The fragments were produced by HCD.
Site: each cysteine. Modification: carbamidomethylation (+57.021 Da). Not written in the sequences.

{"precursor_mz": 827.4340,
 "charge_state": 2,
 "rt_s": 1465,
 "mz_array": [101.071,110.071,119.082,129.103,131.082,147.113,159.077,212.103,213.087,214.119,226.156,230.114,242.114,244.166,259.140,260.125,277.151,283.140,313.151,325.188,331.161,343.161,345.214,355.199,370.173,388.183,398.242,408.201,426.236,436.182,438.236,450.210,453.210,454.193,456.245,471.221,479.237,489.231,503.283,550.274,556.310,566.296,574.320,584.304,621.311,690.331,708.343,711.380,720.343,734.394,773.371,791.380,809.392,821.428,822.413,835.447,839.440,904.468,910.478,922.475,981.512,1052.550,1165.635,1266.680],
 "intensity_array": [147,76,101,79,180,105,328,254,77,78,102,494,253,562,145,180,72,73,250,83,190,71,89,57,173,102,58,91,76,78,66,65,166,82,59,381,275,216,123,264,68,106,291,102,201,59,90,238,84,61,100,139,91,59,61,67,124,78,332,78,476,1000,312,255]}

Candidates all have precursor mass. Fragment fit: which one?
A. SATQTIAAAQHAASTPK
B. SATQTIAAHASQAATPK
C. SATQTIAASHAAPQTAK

Best fit: A
Counting the matched b and y ions gives 16 for A, 12 for B and 10 for C.

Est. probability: 99%
Assignments: 101.071 immonium Q; 110.071 immonium H; 129.103 y1-18; 131.082 a2; 147.113 y1; 159.077 b2; 212.103 int(TQ-18); 214.119 int(AAA); 226.156 y2-18; 230.114 int(TQ); 242.114 b3-18; 244.166 y2; 260.125 b3; 313.151 int(TQT-18); 331.161 int(TQT); 345.214 y3; 370.173 b4-18; 388.183 b4; 408.201 int(AAQH); 471.221 b5-18; 489.231 b5; 503.283 y5; 556.310 y6-18; 574.320 y6; 584.304 b6-18; 711.380 y7; 821.428 y8-18; 822.413 y8-17; 839.440 y8; 910.478 y9; 981.512 y10; 1052.550 y11; 1165.635 y12; 1266.680 y13